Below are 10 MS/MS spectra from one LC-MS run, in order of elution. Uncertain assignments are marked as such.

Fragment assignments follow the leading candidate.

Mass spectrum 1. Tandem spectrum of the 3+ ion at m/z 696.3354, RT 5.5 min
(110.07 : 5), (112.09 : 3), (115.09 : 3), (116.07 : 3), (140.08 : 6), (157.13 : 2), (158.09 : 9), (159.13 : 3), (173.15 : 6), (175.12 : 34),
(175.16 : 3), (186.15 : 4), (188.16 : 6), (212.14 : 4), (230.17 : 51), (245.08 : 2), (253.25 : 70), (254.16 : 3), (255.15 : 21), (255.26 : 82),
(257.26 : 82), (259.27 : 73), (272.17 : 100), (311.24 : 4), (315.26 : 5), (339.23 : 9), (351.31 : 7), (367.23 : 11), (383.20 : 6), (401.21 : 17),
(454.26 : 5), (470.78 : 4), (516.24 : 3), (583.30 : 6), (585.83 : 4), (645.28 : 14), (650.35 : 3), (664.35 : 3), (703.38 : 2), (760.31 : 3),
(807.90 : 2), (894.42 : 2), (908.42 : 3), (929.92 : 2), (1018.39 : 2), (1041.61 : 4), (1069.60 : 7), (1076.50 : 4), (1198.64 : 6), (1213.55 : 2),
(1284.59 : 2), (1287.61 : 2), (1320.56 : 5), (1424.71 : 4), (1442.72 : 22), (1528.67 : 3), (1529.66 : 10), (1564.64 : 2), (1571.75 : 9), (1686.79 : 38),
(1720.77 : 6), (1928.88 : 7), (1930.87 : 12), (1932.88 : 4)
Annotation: 110.07 is imm(H); 112.09 is imm(R-NH3); 158.09 is y1-NH3; 175.12 is y1; 230.17 is intact tag; 245.08 is int(ED); 254.16 is y2-H2O; 255.15 is y2-NH3; 272.17 is y2; 339.23 is a1; 367.23 is b1; 383.20 is y3-H2O; 401.21 is y3; 454.26 is b2; 470.78 is b4²⁺; 516.24 is y4; 583.30 is b3; 645.28 is y5; 664.35 is b7²⁺; 703.38 is int(SEK(tmt)E); 760.31 is y6; 908.42 is b11²⁺; 1018.39 is y8; 1041.61 is a5; 1069.60 is b5; 1198.64 is b6; 1424.71 is b8-H2O; 1442.72 is b8; 1571.75 is b9; 1686.79 is b10; 1720.77 is y12
Top candidate: (tmt)-HSEK(tmt)EEEDEDEPR - very strong
Elemental formula: C80[13C]8H137N21[15N]2O35
Bonds covered: 12 of 12
Residues whose order the peaks leave open: none

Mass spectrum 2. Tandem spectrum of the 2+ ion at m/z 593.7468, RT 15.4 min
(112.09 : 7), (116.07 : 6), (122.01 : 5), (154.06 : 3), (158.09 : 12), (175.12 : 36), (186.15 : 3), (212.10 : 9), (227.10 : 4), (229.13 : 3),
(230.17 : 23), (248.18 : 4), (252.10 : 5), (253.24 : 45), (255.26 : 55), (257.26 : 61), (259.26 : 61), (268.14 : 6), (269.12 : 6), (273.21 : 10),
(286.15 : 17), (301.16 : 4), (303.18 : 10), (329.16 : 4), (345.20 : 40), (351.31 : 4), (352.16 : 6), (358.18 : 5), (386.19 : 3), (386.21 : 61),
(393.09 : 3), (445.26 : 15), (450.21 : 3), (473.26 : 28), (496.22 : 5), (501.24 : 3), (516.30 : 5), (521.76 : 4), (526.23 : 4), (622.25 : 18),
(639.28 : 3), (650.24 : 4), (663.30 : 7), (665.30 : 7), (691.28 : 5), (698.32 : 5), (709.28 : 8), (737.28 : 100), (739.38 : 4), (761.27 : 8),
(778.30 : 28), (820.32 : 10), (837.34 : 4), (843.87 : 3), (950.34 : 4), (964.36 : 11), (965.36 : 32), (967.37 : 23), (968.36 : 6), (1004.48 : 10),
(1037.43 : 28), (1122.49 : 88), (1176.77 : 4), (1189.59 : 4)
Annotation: 112.09 is imm(R-NH3); 158.09 is y1-NH3; 175.12 is y1; 230.17 is intact tag; 286.15 is y2-NH3; 303.18 is y2; 345.20 is b1; 386.21 is y3-CH4SO; 393.09 is int(QC[+45.9877]D); 445.26 is a2; 450.21 is y3; 473.26 is b2; 501.24 is y4-CH4SO; 622.25 is b3; 650.24 is y5-CH4SO; 709.28 is a4; 737.28 is b4; 778.30 is y6-CH4SO; 820.32 is b5-CH4SO
Top candidate: [+229.1629]-DQC[+45.9877]DM[+15.9949]QR - strong
Protein: p54 protein (p54, O49927)
Location: 40-46
Species: Pisum sativum

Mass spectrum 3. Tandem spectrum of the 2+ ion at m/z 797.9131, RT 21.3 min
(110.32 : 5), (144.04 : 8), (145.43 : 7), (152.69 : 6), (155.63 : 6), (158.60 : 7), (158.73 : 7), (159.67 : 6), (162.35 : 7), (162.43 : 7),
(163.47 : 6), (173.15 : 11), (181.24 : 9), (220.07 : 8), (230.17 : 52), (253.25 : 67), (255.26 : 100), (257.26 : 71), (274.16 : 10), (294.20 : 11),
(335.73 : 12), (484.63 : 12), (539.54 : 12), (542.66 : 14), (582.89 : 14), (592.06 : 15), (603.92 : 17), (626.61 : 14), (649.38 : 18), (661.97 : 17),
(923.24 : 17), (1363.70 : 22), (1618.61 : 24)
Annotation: nothing assigned
Top candidate: unknown

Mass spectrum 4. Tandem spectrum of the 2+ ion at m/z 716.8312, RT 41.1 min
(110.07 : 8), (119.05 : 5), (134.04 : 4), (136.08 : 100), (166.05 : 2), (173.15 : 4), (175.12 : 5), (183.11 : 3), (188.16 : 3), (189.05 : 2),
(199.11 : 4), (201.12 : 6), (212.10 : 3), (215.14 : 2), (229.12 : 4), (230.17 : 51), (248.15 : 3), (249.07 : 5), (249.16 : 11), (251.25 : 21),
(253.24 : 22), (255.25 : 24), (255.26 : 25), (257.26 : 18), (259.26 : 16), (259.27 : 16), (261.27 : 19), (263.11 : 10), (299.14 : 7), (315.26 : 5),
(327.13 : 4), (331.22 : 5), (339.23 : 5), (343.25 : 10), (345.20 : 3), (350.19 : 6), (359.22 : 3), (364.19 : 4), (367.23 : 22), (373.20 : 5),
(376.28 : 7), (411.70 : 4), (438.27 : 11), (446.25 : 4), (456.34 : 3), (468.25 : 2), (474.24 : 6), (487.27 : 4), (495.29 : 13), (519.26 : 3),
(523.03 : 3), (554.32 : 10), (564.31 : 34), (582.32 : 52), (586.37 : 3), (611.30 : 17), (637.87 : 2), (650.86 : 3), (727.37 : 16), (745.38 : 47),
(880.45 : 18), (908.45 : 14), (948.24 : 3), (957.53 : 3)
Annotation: 110.07 is imm(H); 134.04 is y1; 136.08 is imm(Y); 201.12 is int(LD-CO); 229.12 is int(LD); 230.17 is intact tag; 249.07 is y2; 299.14 is int(YY-CO); 327.13 is int(YY); 339.23 is a1; 364.19 is b5-H2O²⁺; 367.23 is b1; 373.20 is b5²⁺; 438.27 is b2; 495.29 is b3; 554.32 is a4; 564.31 is b4-H2O; 582.32 is b4; 727.37 is b5-H2O; 745.38 is b5; 880.45 is a6; 908.45 is b6
Top candidate: (tmt)-HAGSYYYLDD - strong
Elemental formula: C63[13C]4H90N13[15N]O21
Bonds covered: 8 of 9
Protein: ABC transporter E member 2 (KIW84_076911, A0A9D5A1X5)
Location: 597-606
Species: Pisum sativum
Residues whose order the peaks leave open: Y7-L8

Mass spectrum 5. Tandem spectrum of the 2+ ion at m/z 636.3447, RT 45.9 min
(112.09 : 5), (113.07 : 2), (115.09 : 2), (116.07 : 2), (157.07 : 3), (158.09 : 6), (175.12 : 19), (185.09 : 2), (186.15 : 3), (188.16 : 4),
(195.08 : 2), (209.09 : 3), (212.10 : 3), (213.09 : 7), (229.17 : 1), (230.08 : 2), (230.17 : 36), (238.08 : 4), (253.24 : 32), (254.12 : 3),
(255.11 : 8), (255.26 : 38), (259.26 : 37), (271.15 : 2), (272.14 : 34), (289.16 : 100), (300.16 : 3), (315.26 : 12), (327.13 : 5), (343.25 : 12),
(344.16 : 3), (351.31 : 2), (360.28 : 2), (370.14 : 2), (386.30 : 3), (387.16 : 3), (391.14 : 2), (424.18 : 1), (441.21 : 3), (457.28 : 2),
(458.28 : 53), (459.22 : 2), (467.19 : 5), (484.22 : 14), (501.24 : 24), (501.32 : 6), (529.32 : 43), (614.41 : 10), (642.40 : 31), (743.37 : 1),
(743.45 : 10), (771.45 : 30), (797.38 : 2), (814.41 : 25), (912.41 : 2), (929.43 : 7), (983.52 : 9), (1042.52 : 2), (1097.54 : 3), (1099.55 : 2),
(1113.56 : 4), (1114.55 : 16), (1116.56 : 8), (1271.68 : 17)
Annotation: 112.09 is imm(R-NH3); 158.09 is y1-NH3; 175.12 is y1; 185.09 is int(PD-CO); 213.09 is int(PD); 230.08 is int(DN); 230.17 is intact tag; 271.15 is y2-H2O; 272.14 is y2-NH3; 289.16 is y2; 300.16 is int(DAL); 315.26 is a1; 327.13 is int(PDN); 343.25 is b1; 387.16 is y3-NH3; 458.28 is b2; 484.22 is y4-NH3; 501.24 is y4; 501.32 is a3; 529.32 is b3; 614.41 is a4; 642.40 is b4; 743.37 is y6; 743.45 is a5; 771.45 is b5; 797.38 is y7-NH3; 814.41 is y7; 912.41 is y8-NH3; 929.43 is y8; 983.52 is b7; 1271.68 is precursor
Top candidate: (tmt)-LDALEPDNR - very strong
Elemental formula: C51[13C]4H91N14[15N]O19
Bonds covered: 7 of 8
Residues whose order the peaks leave open: P6-D7

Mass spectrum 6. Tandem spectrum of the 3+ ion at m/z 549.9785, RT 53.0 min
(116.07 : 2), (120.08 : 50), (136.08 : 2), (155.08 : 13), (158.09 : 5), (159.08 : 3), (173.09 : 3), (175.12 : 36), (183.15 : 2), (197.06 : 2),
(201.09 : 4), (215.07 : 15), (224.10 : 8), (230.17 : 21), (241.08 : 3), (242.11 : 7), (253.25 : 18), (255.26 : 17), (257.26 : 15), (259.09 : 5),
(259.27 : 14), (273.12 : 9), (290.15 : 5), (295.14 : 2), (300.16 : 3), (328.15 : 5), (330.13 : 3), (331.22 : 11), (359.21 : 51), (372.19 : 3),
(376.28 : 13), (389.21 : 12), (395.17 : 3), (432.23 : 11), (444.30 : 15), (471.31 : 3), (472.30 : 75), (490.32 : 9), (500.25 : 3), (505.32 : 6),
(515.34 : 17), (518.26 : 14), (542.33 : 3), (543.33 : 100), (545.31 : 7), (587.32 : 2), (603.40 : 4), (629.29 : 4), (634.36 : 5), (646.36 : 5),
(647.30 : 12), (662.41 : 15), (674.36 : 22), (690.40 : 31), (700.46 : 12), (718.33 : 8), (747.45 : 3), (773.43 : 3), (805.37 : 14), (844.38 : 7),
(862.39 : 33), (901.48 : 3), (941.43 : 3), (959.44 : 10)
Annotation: 230.17 is intact tag; 376.28 is y1; 432.23 is b2; 505.32 is y2; 545.31 is b3; 634.36 is y3; 646.36 is a4; 674.36 is b4; 747.45 is y4; 773.43 is b5; 901.48 is b6
Top candidate: (tmt)-SDLEVQLEEK(tmt) - strong
Elemental formula: C66[13C]8H124N14[15N]2O25
Bonds covered: 8 of 9
Protein: NAB domain-containing protein (KIW84_070753, A0A9D4VIP6)
Species: Pisum sativum
Residues whose order the peaks leave open: S1-D2

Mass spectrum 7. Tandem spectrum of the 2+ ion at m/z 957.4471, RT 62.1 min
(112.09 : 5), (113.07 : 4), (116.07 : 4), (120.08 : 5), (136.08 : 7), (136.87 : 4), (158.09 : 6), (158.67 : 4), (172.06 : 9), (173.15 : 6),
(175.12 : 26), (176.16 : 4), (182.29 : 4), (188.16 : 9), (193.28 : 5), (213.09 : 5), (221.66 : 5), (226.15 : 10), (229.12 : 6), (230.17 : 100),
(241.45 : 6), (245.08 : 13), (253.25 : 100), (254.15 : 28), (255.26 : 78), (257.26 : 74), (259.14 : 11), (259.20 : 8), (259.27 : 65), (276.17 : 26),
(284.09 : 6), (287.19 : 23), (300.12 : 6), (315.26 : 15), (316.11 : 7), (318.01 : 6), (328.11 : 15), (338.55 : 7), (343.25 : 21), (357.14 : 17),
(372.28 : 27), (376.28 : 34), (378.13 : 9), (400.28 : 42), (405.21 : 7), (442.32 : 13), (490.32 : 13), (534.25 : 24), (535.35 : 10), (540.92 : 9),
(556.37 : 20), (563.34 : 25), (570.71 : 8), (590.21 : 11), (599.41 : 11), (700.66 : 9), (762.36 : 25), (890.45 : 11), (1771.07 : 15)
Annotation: 112.09 is imm(R-NH3); 120.08 is imm(F); 136.08 is imm(Y); 158.09 is y1-NH3; 175.12 is y1; 230.17 is intact tag; 259.14 is y2-NH3; 259.20 is a1; 276.17 is y2; 287.19 is b1; 328.11 is int(PDD); 372.28 is a2; 378.13 is int(DDF); 400.28 is b2; 405.21 is y3; 534.25 is y4; 535.35 is a3; 563.34 is b3; 590.21 is int(PDDFD); 762.36 is y6
Top candidate: (tmt)-GLYPDDFDIDEETR - strong
Elemental formula: C81[13C]4H125N18[15N]O31
Bonds covered: 8 of 13
Protein: LsmAD domain-containing protein (KIW84_045777, A0A9D4XLI3)
Location: 273-286
Species: Pisum sativum
Residues whose order the peaks leave open: P4-D8, I9-D10

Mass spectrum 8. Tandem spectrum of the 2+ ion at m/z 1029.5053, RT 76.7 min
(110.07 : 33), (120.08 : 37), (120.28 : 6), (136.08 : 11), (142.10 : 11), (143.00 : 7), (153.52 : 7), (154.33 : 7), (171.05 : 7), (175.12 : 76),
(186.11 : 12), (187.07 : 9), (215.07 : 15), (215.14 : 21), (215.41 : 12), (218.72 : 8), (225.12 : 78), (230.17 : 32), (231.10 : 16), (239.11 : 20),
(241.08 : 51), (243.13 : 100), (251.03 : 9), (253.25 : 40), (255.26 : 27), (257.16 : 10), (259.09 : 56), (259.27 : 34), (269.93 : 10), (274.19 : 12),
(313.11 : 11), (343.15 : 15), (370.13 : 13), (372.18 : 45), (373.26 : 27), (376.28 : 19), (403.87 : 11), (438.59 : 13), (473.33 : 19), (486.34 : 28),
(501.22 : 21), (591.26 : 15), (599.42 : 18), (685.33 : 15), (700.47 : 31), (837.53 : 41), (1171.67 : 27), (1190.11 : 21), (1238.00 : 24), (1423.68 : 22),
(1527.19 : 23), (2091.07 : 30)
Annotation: 110.07 is imm(H); 120.08 is imm(F); 175.12 is y1; 187.07 is int(EG); 215.14 is a2; 225.12 is b2-H2O; 231.10 is int(EE-CO); 239.11 is int(HT); 241.08 is int(EE-H2O); 243.13 is b2; 257.16 is y2-NH3; 259.09 is int(EE); 274.19 is y2; 372.18 is b3; 373.26 is y3; 486.34 is y4; 501.22 is b4; 599.42 is y5; 700.47 is y6; 837.53 is y7
Top candidate: (ac)-SLEEEEEGFEHTLLVVR - very strong
Elemental formula: C90H140N22O33
Bonds covered: 10 of 16
Protein: NECAP PHear domain-containing protein (KIW84_061479, A0A9D5A2E1)
Location: 2-18
Species: Pisum sativum
Residues whose order the peaks leave open: S1-L2, E5-E10

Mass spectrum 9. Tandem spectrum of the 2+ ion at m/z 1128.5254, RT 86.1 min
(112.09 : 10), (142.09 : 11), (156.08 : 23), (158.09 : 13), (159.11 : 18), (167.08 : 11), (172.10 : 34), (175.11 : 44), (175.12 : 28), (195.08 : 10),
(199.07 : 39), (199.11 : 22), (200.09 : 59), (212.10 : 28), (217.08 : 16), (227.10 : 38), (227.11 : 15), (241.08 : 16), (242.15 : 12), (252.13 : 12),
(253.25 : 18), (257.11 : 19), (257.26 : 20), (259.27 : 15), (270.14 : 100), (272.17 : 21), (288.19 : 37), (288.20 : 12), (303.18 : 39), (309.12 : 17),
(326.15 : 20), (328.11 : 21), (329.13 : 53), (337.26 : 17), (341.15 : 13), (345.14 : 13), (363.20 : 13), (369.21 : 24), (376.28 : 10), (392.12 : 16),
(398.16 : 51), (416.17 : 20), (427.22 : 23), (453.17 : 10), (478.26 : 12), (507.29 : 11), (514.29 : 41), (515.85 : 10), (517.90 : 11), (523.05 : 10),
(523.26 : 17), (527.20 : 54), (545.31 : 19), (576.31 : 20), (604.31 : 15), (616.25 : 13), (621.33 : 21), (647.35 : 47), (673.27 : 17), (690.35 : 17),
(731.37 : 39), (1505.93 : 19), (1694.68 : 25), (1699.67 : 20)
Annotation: nothing assigned
Top candidate: not identified

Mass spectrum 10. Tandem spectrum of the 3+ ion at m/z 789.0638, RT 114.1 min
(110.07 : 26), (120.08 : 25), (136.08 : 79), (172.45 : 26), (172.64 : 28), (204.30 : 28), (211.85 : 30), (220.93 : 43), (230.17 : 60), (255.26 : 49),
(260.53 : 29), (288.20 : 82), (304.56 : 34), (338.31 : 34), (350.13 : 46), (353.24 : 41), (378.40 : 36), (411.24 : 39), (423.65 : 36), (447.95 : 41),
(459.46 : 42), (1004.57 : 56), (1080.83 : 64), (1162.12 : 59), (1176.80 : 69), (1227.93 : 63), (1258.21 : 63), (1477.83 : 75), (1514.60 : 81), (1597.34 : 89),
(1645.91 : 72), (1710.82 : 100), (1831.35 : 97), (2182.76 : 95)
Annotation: nothing assigned
Top candidate: unassigned

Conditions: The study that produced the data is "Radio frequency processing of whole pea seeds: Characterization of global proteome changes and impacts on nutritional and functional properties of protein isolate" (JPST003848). Organism(s): Lathyrus oleraceus subsp. oleraceus. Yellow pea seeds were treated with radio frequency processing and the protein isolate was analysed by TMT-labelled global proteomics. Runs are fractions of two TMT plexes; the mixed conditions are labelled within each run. Sample conditions: material: seed protein isolate. The protease used was trypsin. Analysis was carried out on Q Exactive.